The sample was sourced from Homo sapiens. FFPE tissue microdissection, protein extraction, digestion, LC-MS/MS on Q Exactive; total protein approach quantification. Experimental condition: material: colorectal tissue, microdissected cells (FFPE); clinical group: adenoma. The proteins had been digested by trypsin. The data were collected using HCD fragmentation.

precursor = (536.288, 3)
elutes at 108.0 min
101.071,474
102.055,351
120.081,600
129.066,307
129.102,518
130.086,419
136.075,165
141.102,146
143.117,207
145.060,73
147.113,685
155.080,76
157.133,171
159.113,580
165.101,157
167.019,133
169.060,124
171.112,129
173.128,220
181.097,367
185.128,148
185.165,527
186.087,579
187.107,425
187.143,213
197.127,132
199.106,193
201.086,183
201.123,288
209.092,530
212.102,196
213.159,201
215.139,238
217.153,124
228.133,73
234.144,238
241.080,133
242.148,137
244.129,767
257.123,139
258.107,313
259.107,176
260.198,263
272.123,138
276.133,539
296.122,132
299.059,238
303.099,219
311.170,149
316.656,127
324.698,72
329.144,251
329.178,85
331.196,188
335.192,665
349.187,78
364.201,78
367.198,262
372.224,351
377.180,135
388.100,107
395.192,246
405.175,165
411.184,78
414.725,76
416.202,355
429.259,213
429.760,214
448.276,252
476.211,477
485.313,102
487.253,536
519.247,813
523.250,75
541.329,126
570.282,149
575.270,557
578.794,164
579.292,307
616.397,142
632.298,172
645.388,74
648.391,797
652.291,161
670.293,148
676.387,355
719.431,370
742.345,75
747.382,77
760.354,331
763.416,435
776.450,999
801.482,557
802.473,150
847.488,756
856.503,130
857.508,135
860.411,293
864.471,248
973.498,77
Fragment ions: 101.071 [Imm-Q] | 102.055 [Imm-E] | 120.081 [Imm-F] | 129.102 [y1-18] | 130.086 [y1-17] | 147.113 [y1] | 228.133 [AVG internal] | 234.144 [y2] | 242.148 [GAI internal] | 257.123 [GQA internal] | 259.107 [b2-17] | 276.133 [b2] | 324.698 [y6(2+)] | 329.144 [QEA internal] | 335.192 [y3] | 377.180 [a3] | 405.175 [b3] | 448.276 [y4] | 476.211 [b4] | 632.298 [b6] | 648.391 [y6] | 719.431 [y7] | 742.345 [b7-18] | 760.354 [b7] | 776.450 [y8] | 847.488 [y9]
Best match: FQEAVGQAGAISITSK
Est. probability: 99%
Modified residues: none | Chemical formula: C70H115N19O24 | Calculated mass: 1605.8362 Da | Cleavages seen: 12 of 15 | Protein: Tyrosine-protein phosphatase non-receptor type 23 (PTPN23, Q9H3S7) | Taxon: Homo sapiens | Precursor neutral mass: 1605.842 Da